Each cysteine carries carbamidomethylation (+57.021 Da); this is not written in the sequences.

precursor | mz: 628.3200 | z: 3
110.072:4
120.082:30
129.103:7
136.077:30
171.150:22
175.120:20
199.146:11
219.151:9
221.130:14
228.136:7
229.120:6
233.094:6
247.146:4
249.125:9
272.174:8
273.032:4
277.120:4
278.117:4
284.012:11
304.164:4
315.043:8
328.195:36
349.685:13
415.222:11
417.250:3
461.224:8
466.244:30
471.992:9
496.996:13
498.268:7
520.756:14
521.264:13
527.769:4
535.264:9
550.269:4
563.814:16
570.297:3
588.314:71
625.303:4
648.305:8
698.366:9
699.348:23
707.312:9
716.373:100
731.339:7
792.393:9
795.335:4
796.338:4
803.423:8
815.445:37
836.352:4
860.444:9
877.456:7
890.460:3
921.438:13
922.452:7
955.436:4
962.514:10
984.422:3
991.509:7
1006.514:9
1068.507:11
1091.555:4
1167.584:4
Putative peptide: YNSGKLEEFVQGNLER
Posterior probability: 99%
Modified residues: none | Elemental formula: C82H127N23O28 | Calculated monoisotopic mass: 1881.9221 Da | Intensity explained: 57% | Bonds covered: 11 of 15 | Organism: Homo sapiens | Neutral mass: 1881.938 Da | Stretches of unproven order: S3-K5, L6-E7, G12-N13
Fragment matches:
mz,ion
175.12,y1
304.16,y2
417.25,y3
588.31,y5
716.37,y6
815.45,y7
962.51,y8
1091.56,y9
803.42,y14^2
860.44,y15^2
278.12,b2
550.27,b5
792.39,b7
921.44,b8
461.22,b8^2
1068.51,b9
1167.58,b10
570.30,y5-H2O
698.37,y6-H2O
699.35,y6-NH3
349.69,y6-H2O^2
219.15,FV-CO internal
228.14,VQ internal
247.15,FV internal
249.13,EF-CO internal
277.12,EF internal
120.08,imm. F
136.08,imm. Y

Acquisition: Sample from Homo sapiens. The protein sample was treated with trypsin for digestion. Dissociation method: HCD.